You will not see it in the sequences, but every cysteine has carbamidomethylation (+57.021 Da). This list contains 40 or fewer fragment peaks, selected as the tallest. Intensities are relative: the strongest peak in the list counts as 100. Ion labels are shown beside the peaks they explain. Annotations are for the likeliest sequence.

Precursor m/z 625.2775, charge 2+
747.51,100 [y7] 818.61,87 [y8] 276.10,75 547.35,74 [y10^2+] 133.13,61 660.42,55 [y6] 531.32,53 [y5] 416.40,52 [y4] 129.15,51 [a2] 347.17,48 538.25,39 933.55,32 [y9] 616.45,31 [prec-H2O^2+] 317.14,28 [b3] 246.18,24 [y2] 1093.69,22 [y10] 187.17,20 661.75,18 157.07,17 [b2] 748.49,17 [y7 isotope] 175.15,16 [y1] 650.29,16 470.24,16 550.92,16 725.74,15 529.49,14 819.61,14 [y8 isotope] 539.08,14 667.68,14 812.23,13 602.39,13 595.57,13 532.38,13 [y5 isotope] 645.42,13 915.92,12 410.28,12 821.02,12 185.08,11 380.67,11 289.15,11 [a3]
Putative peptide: GVCDASEDGLAR (prob. 99%)
PTMs: only the fixed ones | Monoisotopic mass: 1248.5405 Da | Share of listed intensity explained: 60% | Bonds covered: 9 of 11 | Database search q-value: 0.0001 | Source protein: Methylthioribose-1-phosphate isomerase (mtnA, A0A2N9AY38) | Protein positions: 325-336 | Observed mass: 1248.540 Da | Order not fixed by the main ion series: G1-V2, G9-L10

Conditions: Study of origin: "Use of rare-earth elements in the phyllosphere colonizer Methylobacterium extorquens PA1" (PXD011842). The sample comes from Methylorubrum extorquens PA1. Digestion protease: trypsin. Measured on Orbitrap Fusion (HCD). MS2 resolution: low (0.5 m/z tolerance).